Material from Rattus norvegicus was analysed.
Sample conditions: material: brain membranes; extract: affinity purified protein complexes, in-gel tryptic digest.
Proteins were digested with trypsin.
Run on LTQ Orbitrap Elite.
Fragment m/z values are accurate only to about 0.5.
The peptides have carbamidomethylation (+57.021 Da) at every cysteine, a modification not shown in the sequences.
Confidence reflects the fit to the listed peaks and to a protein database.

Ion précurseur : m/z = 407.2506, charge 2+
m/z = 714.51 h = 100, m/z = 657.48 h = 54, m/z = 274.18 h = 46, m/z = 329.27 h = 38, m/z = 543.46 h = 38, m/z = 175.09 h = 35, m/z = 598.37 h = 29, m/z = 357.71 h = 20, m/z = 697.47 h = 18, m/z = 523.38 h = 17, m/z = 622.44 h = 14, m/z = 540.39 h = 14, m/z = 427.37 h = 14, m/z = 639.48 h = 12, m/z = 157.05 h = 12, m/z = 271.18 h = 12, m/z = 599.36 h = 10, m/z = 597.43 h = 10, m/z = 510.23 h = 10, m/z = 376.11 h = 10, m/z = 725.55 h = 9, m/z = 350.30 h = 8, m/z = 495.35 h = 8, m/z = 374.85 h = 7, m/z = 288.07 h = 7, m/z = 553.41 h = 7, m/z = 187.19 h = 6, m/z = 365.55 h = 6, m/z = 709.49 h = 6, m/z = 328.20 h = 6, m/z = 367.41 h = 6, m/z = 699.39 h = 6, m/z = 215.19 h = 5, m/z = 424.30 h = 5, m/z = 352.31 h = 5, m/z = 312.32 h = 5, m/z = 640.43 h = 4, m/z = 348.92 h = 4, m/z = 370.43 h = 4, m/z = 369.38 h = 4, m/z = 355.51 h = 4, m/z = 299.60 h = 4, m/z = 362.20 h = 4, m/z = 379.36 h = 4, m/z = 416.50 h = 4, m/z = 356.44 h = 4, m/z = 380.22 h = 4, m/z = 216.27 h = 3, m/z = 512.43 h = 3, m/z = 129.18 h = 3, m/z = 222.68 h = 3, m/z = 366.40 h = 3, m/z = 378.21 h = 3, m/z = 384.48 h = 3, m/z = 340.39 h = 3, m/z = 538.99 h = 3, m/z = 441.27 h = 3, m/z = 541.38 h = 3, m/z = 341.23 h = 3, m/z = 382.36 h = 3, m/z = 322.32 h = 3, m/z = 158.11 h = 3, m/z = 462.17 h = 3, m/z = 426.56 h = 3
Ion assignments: 129.18 [a2] | 157.05 [b2] | 175.09 [y1] | 271.18 [b3] | 274.18 [y2] | 329.27 [y5++] | 357.71 [y6++] | 369.38 [y3-H2O] | 427.37 [b4] | 512.43 [a5] | 523.38 [b5-NH3] | 540.39 [b5] | 541.38 [b5 isotope] | 543.46 [y4] | 622.44 [b6-NH3] | 639.48 [b6] | 657.48 [y5] | 697.47 [y6-NH3] | 714.51 [y6]
Interpretation: VGNK(fo)LVR [fairly high, 90%]
Modified residues: formylation on K4; Precursor error: -0.2 ppm; Matched intensity: 65%; Cleavages seen: 6 of 6; Protein match: Septin-8 (Septin8, B0BNF1); Residues: 248-254; Species: Rattus norvegicus; Observed mass: 812.487 Da